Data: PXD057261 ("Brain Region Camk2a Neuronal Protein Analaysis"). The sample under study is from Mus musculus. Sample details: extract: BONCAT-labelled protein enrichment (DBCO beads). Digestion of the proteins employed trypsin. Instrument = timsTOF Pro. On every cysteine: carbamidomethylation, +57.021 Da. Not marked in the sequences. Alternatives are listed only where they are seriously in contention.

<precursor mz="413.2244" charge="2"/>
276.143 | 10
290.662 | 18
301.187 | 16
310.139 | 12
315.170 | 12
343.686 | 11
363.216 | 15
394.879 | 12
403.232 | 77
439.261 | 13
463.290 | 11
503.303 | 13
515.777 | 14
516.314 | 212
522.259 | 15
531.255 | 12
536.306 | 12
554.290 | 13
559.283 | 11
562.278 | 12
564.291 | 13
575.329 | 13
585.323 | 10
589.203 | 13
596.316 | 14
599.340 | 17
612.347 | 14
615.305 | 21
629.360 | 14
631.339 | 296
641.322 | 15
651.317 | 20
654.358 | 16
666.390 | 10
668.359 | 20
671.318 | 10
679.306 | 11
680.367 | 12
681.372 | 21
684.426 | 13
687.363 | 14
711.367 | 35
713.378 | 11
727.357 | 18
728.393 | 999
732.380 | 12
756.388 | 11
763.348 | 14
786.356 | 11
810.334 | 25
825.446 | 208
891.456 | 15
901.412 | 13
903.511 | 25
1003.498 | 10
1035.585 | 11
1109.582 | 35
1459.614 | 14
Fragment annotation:
310.139: b3
403.232: y3
516.314: y4
536.306: b5
631.339: y5
711.367: y6-NH3
728.393: y6
825.446: precursor
Shortlist:
* PPDLLDR: firm
Formula: C36H60N10O12; Monoisotopic mass: 824.4392 Da; Share of listed intensity explained: 72%; Bonds covered: 5 of 6; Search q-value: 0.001